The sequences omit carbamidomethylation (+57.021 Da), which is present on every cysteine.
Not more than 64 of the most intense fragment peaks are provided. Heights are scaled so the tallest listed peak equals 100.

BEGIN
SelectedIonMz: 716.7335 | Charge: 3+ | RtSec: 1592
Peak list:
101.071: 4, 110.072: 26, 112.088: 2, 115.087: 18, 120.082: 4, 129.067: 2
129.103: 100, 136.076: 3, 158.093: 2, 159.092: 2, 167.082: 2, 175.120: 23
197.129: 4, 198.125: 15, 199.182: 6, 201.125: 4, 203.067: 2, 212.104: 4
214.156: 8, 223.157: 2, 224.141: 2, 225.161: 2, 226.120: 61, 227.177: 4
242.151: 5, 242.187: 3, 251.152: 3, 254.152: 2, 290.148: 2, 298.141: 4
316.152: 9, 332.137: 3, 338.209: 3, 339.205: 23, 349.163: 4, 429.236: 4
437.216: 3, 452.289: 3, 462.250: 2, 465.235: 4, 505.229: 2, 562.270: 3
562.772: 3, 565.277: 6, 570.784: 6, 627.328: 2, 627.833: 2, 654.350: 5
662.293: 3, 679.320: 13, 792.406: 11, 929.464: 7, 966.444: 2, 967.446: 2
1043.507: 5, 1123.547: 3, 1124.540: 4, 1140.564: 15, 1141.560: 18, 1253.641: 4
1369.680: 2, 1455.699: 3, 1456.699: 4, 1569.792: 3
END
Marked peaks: 175.120 (y1 +R), 290.148 (y2 +D), 437.216 (y3 +F), 565.277 (y4 +Q), 679.320 (y5 +N), 792.406 (y6 +L), 929.464 (y7 +H), 465.235 (y7(2+)), 1043.507 (y8 +N), 1140.564 (y9 +P), 570.784 (y9(2+)), 1253.641 (y10 +L), 627.328 (y10(2+)), 1455.699 (y12 +SD), 242.187 (b2 +LK), 158.093 (y1-NH3), 662.293 (y5-NH3), 1123.547 (y9-NH3), 562.270 (y9-NH3(2+)), 225.161 (b2-NH3), 298.141 (int LSD-H2O), 316.152 (int LSD), 339.205 (int PQL), 349.163 (int PNH), 429.236 (int LLSD), 452.289 (int PQLL), 462.250 (int LPNH), 654.350 (int PQLLSD), 101.071 (immonium Q), 110.072 (immonium H), 112.088 (immonium R-NH3), 120.082 (immonium F), 562.772 (y9-NH3(2+) M+1), 627.833 (y10(2+) M+1), 1141.560 (y9 M+1), 1456.699 (y12 M+1)
Assignment: LKPQLLSDLPNHLNQFDR, 99%
Elemental formula: C96H154N28O28
Calculated mass: 2147.1487 Da
Intensity explained: 46%
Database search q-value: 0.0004
Residues the ladder does not order: L1-K2, P3-L6, S7-D8

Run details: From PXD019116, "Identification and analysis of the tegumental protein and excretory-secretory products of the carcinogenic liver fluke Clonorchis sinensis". The study's record names Rattus norvegicus and Clonorchis sinensis. Recorded for this sample: time: adult stage. Digestion enzyme: trypsin. The measurements were made on LTQ Orbitrap Elite.